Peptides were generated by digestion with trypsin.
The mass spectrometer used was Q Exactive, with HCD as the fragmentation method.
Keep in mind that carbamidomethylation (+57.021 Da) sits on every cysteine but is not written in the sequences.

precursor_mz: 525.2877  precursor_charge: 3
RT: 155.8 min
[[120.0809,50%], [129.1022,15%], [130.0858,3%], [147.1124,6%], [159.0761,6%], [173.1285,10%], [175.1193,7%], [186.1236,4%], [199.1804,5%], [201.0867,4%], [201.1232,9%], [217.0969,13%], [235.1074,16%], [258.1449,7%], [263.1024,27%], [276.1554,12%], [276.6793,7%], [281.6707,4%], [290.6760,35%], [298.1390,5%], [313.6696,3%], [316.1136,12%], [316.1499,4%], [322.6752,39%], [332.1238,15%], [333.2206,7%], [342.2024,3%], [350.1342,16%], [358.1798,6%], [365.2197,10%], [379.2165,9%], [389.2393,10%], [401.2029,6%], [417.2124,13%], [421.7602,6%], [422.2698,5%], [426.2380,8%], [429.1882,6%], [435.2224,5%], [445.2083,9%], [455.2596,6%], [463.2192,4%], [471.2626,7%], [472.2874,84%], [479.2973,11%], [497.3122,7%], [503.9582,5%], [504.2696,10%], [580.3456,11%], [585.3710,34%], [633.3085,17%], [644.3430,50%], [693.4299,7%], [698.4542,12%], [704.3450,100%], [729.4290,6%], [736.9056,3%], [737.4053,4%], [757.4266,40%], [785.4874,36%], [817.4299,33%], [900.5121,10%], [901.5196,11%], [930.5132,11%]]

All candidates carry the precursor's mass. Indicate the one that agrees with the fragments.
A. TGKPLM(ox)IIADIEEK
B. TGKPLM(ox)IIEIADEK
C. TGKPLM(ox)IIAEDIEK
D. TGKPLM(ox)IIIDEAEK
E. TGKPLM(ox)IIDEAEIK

Choice C (TGKPLM(ox)IIAEDIEK). Matching b and y ions: 13 for A, 12 for B, 15 for C, 12 for D and 12 for E.

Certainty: 99%
Fragment ions: [(129.1022, "y(1)-H2O"), (130.0858, "y(1)-NH3"), (147.1124, "y(1)"), (159.0761, "b(2)"), (258.1449, "y(2)-H2O"), (276.1554, "y(2)"), (313.6696, "b(6)-H2O++"), (316.1136, "int. AED"), (322.6752, "b(6)++"), (358.1798, "int. PLM(ox)"), (379.2165, "b(7)++"), (389.2393, "y(3)"), (471.2626, "int. PLM(ox)I"), (479.2973, "b(5)-H2O"), (497.3122, "b(5)"), (503.9582, "precursor-CH4SO+++"), (504.2696, "y(4)"), (580.3456, "b(6)-CH4SO"), (633.3085, "y(5)"), (644.3430, "b(6)"), (693.4299, "b(7)-CH4SO"), (704.3450, "y(6)"), (729.4290, "a(7)"), (736.9056, "y(13)++"), (737.4053, "y(13)++ isotope"), (757.4266, "b(7)"), (817.4299, "y(7)"), (930.5132, "y(8)")]
Apparently also in the isolation window: FDSLLPSIR (2+, m/z 524.30): y(1) 175.1193, b(2) 263.1024, b(3) 350.1342, b(4) 463.2192, y(4) 472.2874, y(5) 585.3710, y(6) 698.4542, y(7) 785.4874, y(8) 900.5121